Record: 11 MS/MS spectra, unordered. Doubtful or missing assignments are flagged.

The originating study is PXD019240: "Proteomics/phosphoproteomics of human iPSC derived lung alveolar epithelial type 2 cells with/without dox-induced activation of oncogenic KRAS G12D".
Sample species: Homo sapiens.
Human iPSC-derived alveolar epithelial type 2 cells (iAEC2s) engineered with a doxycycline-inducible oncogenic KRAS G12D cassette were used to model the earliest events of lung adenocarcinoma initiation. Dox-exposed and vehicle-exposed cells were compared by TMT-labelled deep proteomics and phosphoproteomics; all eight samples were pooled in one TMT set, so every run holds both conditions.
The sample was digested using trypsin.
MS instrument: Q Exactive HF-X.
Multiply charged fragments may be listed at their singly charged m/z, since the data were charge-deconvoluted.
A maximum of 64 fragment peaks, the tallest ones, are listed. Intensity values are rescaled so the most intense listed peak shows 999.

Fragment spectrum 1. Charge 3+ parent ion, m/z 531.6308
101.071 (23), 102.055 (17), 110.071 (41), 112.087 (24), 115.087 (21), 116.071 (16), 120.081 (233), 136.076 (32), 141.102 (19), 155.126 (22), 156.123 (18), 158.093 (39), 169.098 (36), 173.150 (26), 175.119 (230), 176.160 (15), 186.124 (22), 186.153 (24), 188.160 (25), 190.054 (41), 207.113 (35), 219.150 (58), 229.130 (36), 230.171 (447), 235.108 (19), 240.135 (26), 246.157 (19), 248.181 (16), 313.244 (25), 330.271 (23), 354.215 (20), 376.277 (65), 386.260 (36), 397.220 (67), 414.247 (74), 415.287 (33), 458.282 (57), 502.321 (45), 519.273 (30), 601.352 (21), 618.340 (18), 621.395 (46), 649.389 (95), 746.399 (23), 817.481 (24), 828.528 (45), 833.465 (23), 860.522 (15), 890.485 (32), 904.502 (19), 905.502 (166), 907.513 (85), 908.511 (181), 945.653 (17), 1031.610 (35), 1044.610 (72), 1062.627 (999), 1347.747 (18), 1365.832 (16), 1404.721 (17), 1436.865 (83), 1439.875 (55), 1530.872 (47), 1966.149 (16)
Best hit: FVK[TMT6plex]QDQVC[Carbamidomethyl]IAR
Reliability: moderate
Also possible: nothing close
Precursor neutral mass: 1591.871 Da
Ions assigned: 101.071 (imm(Q)) | 112.087 (imm(R-NH3)) | 120.081 (imm(F)) | 158.093 (y1-NH3) | 175.119 (y1) | 219.150 (a2) | 230.171 (cleaved tag) | 246.157 (y2) | 519.273 (y4) | 618.340 (y5) | 746.399 (y6)

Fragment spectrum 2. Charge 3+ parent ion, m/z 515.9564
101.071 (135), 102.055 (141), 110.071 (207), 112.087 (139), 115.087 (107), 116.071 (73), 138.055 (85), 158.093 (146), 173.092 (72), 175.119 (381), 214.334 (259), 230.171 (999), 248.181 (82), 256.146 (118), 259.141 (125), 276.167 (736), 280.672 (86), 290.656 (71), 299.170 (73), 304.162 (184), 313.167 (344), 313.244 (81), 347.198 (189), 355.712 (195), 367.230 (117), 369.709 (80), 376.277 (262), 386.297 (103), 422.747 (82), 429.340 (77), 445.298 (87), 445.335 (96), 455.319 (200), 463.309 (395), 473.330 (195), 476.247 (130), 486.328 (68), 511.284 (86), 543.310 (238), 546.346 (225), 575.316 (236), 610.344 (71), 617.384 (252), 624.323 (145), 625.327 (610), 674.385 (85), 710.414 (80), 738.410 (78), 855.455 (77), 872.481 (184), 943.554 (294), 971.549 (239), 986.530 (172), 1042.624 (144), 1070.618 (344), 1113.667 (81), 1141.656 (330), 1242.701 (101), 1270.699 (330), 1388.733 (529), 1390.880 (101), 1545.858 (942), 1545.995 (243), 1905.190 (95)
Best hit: [TMT6plex]-SSRPSQVVAETR
Reliability: very strong
Also possible: nothing close
Mass error: +0.0 ppm | Bonds covered: 7 of 11 | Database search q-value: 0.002 | Species: Homo sapiens | Precursor neutral mass: 1544.847 Da | Termini: one end was not made by the enzyme
Ions assigned: 101.071 (imm(Q)) | 102.055 (imm(E)) | 112.087 (imm(R-NH3)) | 158.093 (y1-NH3) | 175.119 (y1) | 230.171 (cleaved tag) | 259.141 (y2-NH3) | 276.167 (y2) | 280.672 (b3++) | 476.247 (y4) | 543.310 (b3-NH3) | 575.316 (y5) | 674.385 (y6) | 855.455 (b6-NH3) | 872.481 (b6) | 943.554 (a7) | 971.549 (b7) | 986.530 (y9) | 1042.624 (a8) | 1070.618 (b8) | 1113.667 (a9) | 1141.656 (b9) | 1242.701 (a10) | 1270.699 (b10) | 1545.858 (parent)

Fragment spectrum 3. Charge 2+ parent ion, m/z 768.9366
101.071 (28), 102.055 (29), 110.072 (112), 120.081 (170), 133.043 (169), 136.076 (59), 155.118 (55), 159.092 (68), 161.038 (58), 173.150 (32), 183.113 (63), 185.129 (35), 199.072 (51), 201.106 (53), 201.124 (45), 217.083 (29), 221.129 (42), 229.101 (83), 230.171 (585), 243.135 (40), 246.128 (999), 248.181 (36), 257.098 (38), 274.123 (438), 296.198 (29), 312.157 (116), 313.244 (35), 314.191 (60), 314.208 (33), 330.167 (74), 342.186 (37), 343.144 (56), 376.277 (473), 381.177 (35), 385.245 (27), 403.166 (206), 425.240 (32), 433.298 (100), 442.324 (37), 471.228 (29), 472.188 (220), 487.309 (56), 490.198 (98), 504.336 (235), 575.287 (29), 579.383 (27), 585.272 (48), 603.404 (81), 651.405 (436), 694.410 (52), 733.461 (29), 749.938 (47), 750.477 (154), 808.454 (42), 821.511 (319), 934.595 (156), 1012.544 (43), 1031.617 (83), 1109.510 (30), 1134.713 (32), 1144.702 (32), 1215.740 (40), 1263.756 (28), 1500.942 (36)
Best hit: C[Carbamidomethyl]IESLIAVFQK[TMT6plex]
Reliability: very strong
Also possible: nothing close
Mass error: +0.1 ppm | Bonds covered: 9 of 10 | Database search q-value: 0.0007 | Species: Homo sapiens | Precursor neutral mass: 1535.859 Da
Ions assigned: 101.071 (imm(Q)) | 102.055 (imm(E)) | 120.081 (imm(F)) | 133.043 (a1) | 183.113 (SL-H2O internal) | 185.129 (IA internal) | 199.072 (ES-H2O internal) | 201.124 (SL internal) | 217.083 (ES internal) | 230.171 (cleaved tag) | 243.135 (IE internal) | 246.128 (a2) | 274.123 (b2) | 296.198 (SLI-H2O internal) | 312.157 (IES-H2O internal) | 314.208 (SLI internal) | 330.167 (IES internal) | 376.277 (y1) | 385.245 (SLIA internal) | 403.166 (b3) | 472.188 (b4-H2O) | 487.309 (y2-NH3) | 490.198 (b4) | 504.336 (y2) | 585.272 (b5-H2O) | 651.405 (y3) | 750.477 (y4) | 821.511 (y5) | 934.595 (y6) | 1134.713 (y8) | 1263.756 (y9)

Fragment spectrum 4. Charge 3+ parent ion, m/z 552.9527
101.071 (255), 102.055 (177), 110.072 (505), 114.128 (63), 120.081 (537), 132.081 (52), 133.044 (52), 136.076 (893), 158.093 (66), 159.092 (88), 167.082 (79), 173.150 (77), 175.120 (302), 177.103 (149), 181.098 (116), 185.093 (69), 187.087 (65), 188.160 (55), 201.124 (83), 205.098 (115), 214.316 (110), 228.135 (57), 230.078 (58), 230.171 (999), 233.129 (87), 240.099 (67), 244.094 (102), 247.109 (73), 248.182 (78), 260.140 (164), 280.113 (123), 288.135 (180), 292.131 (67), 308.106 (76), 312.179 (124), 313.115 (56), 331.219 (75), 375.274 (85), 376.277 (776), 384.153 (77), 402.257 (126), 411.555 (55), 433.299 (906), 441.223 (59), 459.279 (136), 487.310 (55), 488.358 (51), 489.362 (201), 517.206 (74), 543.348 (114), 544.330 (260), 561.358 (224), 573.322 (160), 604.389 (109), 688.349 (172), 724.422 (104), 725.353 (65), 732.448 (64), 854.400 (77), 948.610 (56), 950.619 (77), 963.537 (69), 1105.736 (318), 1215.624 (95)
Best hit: VDQSAVGFEYQGK[TMT6plex]
Reliability: moderate
Also possible: nothing close
Precursor neutral mass: 1655.836 Da
Ions assigned: 101.071 (imm(Q)) | 102.055 (imm(E)) | 120.081 (imm(F)) | 136.076 (imm(Y)) | 228.135 (AVG internal) | 230.171 (cleaved tag) | 376.277 (y1) | 433.299 (y2) | 543.348 (y3-H2O) | 544.330 (y3-NH3) | 561.358 (y3) | 724.422 (y4)

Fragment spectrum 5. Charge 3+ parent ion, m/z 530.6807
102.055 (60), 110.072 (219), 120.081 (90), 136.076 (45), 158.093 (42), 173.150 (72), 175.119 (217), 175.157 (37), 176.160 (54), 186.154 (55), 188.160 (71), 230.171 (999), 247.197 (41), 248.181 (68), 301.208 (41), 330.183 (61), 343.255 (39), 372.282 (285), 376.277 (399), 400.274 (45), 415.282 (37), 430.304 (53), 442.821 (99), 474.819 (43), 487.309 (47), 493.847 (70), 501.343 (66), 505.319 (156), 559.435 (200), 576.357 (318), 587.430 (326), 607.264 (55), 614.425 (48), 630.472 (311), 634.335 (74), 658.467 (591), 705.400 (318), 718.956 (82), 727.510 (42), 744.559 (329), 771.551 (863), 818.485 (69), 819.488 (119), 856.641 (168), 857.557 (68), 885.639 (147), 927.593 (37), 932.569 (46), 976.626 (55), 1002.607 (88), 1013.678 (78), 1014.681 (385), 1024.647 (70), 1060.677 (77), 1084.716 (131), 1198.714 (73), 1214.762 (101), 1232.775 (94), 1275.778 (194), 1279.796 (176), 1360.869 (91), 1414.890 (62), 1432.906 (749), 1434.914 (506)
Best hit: [TMT6plex]-K[TMT6plex]ALIEAEK[TMT6plex] via the M+1 peak
Reliability: very strong
Also possible: nothing close
Bonds covered: 7 of 7 | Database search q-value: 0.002 | Species: Homo sapiens | Precursor neutral mass: 1589.020 Da (M+1 peak)
Ions assigned: 102.055 (imm(E)) | 230.171 (cleaved tag) | 376.277 (y1) | 442.821 (b4++) | 487.309 (y2-H2O) | 505.319 (y2) | 559.435 (a1) | 576.357 (y3) | 587.430 (b1) | 630.472 (a2) | 658.467 (b2) | 705.400 (y4) | 771.551 (b3) | 818.485 (y5) | 819.488 (y5 13C) | 1002.607 (y7) | 1013.678 (b5) | 1014.681 (b5 13C) | 1084.716 (b6)

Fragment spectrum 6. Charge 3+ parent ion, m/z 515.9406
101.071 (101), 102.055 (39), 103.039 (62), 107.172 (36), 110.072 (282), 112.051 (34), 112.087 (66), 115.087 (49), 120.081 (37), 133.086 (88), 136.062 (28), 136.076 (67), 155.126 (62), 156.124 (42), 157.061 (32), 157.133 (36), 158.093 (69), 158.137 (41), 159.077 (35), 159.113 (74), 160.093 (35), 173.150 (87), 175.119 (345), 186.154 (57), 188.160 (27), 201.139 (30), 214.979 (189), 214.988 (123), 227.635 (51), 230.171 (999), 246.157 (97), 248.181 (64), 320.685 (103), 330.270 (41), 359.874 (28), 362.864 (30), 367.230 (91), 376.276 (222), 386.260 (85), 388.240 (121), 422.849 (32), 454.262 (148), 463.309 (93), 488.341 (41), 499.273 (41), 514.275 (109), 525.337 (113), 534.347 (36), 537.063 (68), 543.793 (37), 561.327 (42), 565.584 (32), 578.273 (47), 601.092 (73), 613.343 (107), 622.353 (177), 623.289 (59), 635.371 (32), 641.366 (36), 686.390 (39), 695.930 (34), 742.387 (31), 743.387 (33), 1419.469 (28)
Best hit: [TMT6plex]-HSVSVEVQM[Oxidation]QR via the M+1 peak
Reliability: very strong
Also possible: nothing close
Bonds covered: 5 of 10 | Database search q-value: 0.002 | Species: Homo sapiens | Precursor neutral mass: 1544.800 Da (M+1 peak)
Ions assigned: 101.071 (imm(Q)) | 102.055 (imm(E)) | 110.072 (imm(H)) | 112.087 (imm(R-NH3)) | 158.093 (y1-NH3) | 175.119 (y1) | 227.635 (b2++) | 230.171 (cleaved tag) | 320.685 (b4++) | 367.230 (b1) | 454.262 (b2) | 514.275 (y4-CH4SO) | 525.337 (a3) | 578.273 (y4) | 613.343 (y5-CH4SO) | 622.353 (b4-H2O) | 742.387 (y6-CH4SO) | 743.387 (y6-CH4SO 13C)

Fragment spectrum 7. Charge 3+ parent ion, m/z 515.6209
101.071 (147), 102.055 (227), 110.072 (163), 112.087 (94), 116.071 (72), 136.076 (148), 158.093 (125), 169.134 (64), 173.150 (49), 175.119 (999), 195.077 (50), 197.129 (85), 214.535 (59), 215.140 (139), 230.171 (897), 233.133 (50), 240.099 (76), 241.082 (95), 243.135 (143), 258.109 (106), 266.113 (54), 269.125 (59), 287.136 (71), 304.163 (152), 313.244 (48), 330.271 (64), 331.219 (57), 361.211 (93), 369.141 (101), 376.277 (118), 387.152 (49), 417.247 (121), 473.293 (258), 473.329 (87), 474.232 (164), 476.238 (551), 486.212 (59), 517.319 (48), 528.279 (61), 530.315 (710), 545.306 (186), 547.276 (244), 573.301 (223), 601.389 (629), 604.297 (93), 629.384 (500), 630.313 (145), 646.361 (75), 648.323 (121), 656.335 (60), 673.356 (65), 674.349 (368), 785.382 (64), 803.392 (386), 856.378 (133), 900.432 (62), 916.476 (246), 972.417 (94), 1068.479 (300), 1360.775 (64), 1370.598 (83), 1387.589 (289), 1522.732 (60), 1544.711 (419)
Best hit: K[TMT6plex]DGVLEEQIER
Reliability: strong
Also possible: [TMT6plex]-KDGVLEEQIER [very weak]
Mass error: -0.0 ppm | Bonds covered: 9 of 10 | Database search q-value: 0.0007 | Species: Homo sapiens | Precursor neutral mass: 1543.841 Da
Ions assigned (first sequence): 101.071 (imm(Q)) | 102.055 (imm(E)) | 112.087 (imm(R-NH3)) | 158.093 (y1-NH3) | 175.119 (y1) | 230.171 (cleaved tag) | 287.136 (y2-NH3) | 304.163 (y2) | 330.271 (a1) | 369.141 (EEQ-H2O internal) | 387.152 (EEQ internal) | 417.247 (y3) | 473.293 (b2) | 528.279 (y4-NH3) | 530.315 (b3) | 545.306 (y4) | 601.389 (a4) | 629.384 (b4) | 656.335 (y5-H2O) | 674.349 (y5) | 785.382 (y6-H2O) | 803.392 (y6) | 916.476 (y7)

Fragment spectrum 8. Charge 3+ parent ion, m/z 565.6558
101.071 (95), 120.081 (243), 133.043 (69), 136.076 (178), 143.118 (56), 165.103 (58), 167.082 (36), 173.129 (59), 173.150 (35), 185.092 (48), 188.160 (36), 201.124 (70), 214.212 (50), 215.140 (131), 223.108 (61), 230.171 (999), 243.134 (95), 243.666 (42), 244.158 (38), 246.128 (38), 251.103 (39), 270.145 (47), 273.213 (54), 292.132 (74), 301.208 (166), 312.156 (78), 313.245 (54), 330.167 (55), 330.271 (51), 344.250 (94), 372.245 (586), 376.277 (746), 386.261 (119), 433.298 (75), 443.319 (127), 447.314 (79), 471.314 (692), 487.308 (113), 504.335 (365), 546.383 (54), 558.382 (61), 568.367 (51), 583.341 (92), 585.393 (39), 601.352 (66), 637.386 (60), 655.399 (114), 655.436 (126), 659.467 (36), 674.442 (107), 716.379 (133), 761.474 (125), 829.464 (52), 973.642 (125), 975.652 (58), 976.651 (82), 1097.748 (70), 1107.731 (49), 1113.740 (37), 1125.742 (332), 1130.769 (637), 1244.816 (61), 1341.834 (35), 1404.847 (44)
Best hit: LESLSYQLSGLQK[TMT6plex]
Reliability: very strong
Also possible: nothing close
Mass error: +0.1 ppm | Bonds covered: 7 of 12 | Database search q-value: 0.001 | Species: Homo sapiens | Precursor neutral mass: 1693.946 Da
Ions assigned: 101.071 (imm(Q)) | 136.076 (imm(Y)) | 215.140 (a2) | 230.171 (cleaved tag) | 243.134 (b2) | 244.158 (y2-NH3++) | 312.156 (b3-H2O) | 330.167 (b3) | 376.277 (y1) | 487.308 (y2-NH3) | 504.335 (y2) | 583.341 (y8++) | 674.442 (y4) | 761.474 (y5)

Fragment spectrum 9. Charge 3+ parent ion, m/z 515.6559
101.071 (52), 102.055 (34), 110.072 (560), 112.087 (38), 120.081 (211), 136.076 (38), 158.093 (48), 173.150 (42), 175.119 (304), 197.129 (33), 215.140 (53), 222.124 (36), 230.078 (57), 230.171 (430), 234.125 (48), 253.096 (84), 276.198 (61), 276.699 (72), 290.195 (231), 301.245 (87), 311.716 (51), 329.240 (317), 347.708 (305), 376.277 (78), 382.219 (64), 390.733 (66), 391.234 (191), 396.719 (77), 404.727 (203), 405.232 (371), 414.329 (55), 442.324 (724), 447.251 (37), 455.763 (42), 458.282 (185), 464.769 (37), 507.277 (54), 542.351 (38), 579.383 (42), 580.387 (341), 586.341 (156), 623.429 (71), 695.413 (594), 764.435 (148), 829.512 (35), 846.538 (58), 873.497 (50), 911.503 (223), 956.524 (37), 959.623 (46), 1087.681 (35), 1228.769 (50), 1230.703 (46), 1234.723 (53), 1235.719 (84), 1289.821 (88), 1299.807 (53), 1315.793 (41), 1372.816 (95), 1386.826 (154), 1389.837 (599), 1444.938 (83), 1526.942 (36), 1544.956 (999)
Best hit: [TMT6plex]-K[Succinyl]QLATK[TMT6plex]AAR
Reliability: weak
Also possible: nothing close
Precursor neutral mass: 1543.946 Da
Ions assigned: 101.071 (imm(Q)) | 112.087 (imm(R-NH3)) | 158.093 (y1-NH3) | 175.119 (y1) | 230.171 (cleaved tag) | 458.282 (b1) | 586.341 (b2) | 829.512 (y6-NH3) | 846.538 (y6) | 959.623 (y7) | 1087.681 (y8) | 1228.769 (b6) | 1299.807 (b7) | 1544.956 (parent)

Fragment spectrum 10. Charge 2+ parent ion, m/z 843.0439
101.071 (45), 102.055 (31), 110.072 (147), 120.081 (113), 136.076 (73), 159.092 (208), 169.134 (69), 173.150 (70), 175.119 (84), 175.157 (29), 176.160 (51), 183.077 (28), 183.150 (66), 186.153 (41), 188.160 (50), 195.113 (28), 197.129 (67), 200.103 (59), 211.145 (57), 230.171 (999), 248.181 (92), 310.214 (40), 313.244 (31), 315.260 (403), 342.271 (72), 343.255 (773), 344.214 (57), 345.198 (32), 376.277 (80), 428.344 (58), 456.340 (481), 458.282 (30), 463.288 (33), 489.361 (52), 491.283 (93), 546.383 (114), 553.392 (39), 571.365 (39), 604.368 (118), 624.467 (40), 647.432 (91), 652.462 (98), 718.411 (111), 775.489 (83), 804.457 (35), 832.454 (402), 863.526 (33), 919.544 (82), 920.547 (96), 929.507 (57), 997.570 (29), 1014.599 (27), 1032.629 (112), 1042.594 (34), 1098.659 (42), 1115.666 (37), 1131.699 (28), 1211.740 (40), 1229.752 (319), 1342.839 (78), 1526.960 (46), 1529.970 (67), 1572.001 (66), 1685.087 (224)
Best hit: [TMT6plex]-ILPVLGSQTGK[TMT6plex]I via the M+1 peak
Reliability: very strong
Also possible: nothing close
Bonds covered: 9 of 11 | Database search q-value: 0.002 | Species: Homo sapiens | Precursor neutral mass: 1684.073 Da (M+1 peak)
Ions assigned: 101.071 (imm(Q)) | 230.171 (cleaved tag) | 310.214 (LPV internal) | 315.260 (a1) | 343.255 (b1) | 428.344 (a2) | 456.340 (b2) | 489.361 (y2) | 546.383 (y3) | 553.392 (b3) | 624.467 (a4) | 647.432 (y4) | 652.462 (b4) | 775.489 (y5) | 919.544 (y7) | 920.547 (y7 13C) | 1032.629 (y8) | 1131.699 (y9)

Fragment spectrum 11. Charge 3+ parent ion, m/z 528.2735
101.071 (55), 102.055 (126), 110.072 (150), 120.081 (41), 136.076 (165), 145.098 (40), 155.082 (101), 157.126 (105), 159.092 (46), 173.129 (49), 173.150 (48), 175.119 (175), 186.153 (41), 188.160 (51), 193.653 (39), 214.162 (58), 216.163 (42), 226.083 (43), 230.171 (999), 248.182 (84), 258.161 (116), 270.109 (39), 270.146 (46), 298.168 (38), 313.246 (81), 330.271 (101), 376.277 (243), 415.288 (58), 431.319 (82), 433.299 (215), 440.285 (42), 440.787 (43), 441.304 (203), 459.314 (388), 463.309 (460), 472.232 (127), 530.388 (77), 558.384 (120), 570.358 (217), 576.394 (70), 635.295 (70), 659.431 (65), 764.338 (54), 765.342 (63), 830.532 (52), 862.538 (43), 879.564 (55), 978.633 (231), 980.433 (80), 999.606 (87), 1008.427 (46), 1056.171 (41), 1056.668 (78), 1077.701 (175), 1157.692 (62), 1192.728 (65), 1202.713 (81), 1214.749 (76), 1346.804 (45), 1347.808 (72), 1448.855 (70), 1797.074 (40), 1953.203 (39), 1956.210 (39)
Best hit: RWEYENELSK[TMT6plex]
Reliability: very strong
Also possible: nothing close
Mass error: -0.2 ppm | Bonds covered: 6 of 9 | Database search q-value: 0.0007 | Species: Homo sapiens | Precursor neutral mass: 1581.799 Da
Ions assigned: 102.055 (imm(E)) | 136.076 (imm(Y)) | 159.092 (imm(W)) | 230.171 (cleaved tag) | 376.277 (y1) | 463.309 (y2) | 472.232 (b3) | 558.384 (y3-H2O) | 576.394 (y3) | 635.295 (b4) | 764.338 (b5)